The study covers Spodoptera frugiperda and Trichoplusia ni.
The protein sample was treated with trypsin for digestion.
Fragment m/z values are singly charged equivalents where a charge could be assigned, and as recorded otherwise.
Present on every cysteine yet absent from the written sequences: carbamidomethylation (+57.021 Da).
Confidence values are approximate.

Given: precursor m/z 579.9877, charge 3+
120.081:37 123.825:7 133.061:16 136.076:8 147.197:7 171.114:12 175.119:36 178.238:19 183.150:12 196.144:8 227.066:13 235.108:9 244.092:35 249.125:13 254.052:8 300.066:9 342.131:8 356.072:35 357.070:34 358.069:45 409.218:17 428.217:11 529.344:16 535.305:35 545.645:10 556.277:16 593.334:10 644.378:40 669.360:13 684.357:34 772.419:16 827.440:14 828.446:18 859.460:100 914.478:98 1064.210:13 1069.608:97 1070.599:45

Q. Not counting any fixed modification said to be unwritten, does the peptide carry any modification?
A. No.

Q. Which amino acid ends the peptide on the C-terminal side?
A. It is arginine (R).

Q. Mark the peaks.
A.
175.12: y1
529.34: y4
644.38: y5
859.46: y7
1069.61: y9
535.31: y9²⁺
171.11: b2
428.22: b5
556.28: b6
669.36: b7
244.09: internal QD

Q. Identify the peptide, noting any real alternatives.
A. VAAGEQLPLSQDQIIR (confidence 0.99)

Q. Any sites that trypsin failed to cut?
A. None present.

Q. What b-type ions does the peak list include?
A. b2, b5, b6 and b7.